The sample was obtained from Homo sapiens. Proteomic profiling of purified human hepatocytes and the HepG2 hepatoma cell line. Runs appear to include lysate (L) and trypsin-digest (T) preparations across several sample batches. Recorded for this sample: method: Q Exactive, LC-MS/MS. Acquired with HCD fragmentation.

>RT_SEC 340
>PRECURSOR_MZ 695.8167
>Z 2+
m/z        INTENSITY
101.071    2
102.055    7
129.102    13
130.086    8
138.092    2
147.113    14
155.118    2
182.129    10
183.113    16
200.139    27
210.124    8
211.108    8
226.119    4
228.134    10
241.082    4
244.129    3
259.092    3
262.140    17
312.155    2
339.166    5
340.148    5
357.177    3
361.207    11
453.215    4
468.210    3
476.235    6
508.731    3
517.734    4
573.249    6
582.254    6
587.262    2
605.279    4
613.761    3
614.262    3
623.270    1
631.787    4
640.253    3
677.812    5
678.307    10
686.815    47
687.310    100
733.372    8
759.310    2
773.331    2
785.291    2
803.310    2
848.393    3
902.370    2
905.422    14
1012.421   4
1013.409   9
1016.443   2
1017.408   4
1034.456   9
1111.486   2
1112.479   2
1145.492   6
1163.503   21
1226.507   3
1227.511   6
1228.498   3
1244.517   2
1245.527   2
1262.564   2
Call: QVEEGDKEDVDK
Confidence in the match: probable
Theoretical neutral mass: 1389.6260 Da; Precursor error: -5.1 ppm; Intensity explained: 86%; Protein's organism: Homo sapiens; Neutral mass: 1389.619 Da
Identified fragments: 101.071 is a1 | 102.055 is immonium E | 129.102 is y1-H2O | 130.086 is y1-NH3 | 147.113 is y1 | 200.139 is a2 | 210.124 is b2-H2O | 211.108 is b2-NH3 | 228.134 is b2 | 241.082 is int EE-H2O | 244.129 is y2-H2O | 259.092 is int EE | 262.140 is y2 | 339.166 is b3-H2O | 340.148 is b3-NH3 | 357.177 is b3 | 361.207 is y3 | 453.215 is y8++ | 468.210 is b4-H2O | 476.235 is y4 | 508.731 is y9-H2O++ | 517.734 is y9++ | 573.249 is y10-H2O++ | 582.254 is y10++ | 587.262 is y5-H2O | 605.279 is y5 | 613.761 is b11-H2O++ | 614.262 is b11-NH3++ | 623.270 is y11-NH3++ | 631.787 is y11++ | 640.253 is b6-H2O | 686.815 is precursor-H2O++ | 687.310 is precursor-NH3++ | 733.372 is y6 | 848.393 is y7 | 905.422 is y8 | 1012.421 is b9-H2O | 1013.409 is b9-NH3 | 1016.443 is y9-H2O | 1034.456 is y9 | 1111.486 is b10-H2O | 1112.479 is b10-NH3 | 1145.492 is y10-H2O | 1163.503 is y10 | 1226.507 is b11-H2O | 1227.511 is b11-NH3 | 1244.517 is b11 | 1245.527 is y11-NH3 | 1262.564 is y11